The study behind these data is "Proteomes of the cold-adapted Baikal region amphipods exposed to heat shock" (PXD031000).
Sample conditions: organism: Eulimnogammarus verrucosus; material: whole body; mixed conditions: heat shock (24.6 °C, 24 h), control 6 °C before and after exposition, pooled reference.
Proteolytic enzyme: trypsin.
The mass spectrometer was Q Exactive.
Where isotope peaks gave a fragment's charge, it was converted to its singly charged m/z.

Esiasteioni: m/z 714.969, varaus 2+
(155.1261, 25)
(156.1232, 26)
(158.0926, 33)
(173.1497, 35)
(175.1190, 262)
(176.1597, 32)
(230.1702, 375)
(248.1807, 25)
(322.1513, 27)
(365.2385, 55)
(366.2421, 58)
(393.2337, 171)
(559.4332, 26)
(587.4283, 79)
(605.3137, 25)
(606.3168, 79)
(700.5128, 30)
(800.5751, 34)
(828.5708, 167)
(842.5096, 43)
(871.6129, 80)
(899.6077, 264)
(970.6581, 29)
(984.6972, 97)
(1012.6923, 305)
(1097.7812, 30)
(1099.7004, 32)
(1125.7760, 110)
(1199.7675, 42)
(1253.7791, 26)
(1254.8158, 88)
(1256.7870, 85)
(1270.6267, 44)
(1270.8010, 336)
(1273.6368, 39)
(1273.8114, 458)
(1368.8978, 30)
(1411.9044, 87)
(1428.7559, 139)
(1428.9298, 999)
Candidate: [+229.1629]-K[+229.1629]LQALIER
Estimated confidence: very strong
Lower-ranked matches: none
Modifications: a TMT 6/10/11-plex tag on the N-terminus and a TMT 6/10/11-plex tag on K1
Theoretical neutral mass: 1427.9230 Da
Share of listed intensity explained: 61%
Backbone bonds with an ion: 7 of 7
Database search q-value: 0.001
Precursor neutral mass: 1427.923 Da
Residues the ladder does not order: none
Matched peaks:
| m/z | ion |
|---|---|
| 158.0926 | y1-NH3 |
| 175.1190 | y1 |
| 230.1702 | whole tag |
| 559.4332 | a1 |
| 587.4283 | b1 |
| 700.5128 | b2 |
| 800.5751 | a3 |
| 828.5708 | b3 |
| 842.5096 | y7 |
| 871.6129 | a4 |
| 899.6077 | b4 |
| 984.6972 | a5 |
| 1012.6923 | b5 |
| 1097.7812 | a6 |
| 1125.7760 | b6 |
| 1254.8158 | b7 |
| 1428.9298 | prec |